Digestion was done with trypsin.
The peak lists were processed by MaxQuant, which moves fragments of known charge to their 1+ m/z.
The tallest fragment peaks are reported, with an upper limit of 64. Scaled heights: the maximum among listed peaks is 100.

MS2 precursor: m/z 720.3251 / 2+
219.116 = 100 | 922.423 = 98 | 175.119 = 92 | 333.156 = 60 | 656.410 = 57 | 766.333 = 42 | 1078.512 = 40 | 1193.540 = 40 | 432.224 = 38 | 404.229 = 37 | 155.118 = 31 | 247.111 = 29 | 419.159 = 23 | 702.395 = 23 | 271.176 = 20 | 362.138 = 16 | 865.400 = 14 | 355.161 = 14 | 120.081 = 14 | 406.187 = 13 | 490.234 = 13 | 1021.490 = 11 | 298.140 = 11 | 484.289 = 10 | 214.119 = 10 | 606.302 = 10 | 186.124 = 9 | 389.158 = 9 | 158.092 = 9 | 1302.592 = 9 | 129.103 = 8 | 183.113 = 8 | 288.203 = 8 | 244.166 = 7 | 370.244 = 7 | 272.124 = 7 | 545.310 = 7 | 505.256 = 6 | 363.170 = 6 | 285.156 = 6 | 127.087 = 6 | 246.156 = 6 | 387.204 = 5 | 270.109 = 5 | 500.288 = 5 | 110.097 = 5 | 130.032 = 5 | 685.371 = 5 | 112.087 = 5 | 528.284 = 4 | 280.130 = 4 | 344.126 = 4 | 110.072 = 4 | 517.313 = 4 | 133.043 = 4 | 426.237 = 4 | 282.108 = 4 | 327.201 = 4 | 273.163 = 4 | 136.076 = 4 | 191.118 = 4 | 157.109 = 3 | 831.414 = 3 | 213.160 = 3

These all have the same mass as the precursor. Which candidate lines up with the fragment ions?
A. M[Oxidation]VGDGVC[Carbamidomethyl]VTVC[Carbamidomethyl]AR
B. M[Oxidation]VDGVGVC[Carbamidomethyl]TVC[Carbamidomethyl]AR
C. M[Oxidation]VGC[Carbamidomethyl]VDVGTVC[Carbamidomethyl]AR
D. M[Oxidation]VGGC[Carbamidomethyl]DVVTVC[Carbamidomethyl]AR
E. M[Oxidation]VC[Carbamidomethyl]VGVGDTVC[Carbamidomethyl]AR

Selected: B, M[Oxidation]VDGVGVC[Carbamidomethyl]TVC[Carbamidomethyl]AR. Ion matches (b and y): 10 for A, 14 for B, 7 for C, 7 for D and 7 for E.

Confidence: high, 99%
Fragment assignments:
ion	m/z
y1	175.119
y2	246.156
y3	406.187
y4	505.256
y5	606.302
y6	766.333
y7	865.400
y8	922.423
y9	1021.490
y10	1078.512
y11	1193.540
b2	247.111
b3	362.138
b4	419.159
y1-18	157.109
y1-17	158.092
y3-17	389.158
b2-64	183.113
b3-64	298.140
b3-18	344.126
b4-64	355.161
a2	219.116
internal GVG	214.119
internal VDG	272.124
immonium R-17	112.087
immonium C(cam)	133.043